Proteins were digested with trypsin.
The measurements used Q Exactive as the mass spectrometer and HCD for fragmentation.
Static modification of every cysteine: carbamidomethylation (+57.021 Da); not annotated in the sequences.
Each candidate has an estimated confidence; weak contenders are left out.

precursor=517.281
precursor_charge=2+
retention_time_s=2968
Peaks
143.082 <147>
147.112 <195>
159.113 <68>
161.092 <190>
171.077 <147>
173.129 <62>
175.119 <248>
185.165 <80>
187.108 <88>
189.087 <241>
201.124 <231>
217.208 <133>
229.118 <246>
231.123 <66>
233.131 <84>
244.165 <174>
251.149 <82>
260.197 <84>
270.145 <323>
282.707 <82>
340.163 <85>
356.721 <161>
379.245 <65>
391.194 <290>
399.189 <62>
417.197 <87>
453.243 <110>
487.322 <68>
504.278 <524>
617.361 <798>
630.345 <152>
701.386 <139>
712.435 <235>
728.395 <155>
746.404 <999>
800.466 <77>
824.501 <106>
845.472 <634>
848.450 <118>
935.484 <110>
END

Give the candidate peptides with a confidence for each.
#1 STVELLTDR (very strong)

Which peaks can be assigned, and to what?
746.404	y6+
617.361	y5+
845.472	y7+
504.278	y4+
270.145	b3-H2O+
391.194	y3+
175.119	y1+
229.118	internal-VE
189.087	b2+
201.124	internal-TV
161.092	a2+
728.395	y6-H2O+
171.077	b2-H2O+
417.197	b4+
173.129	internal-TV-CO
399.189	b4-H2O+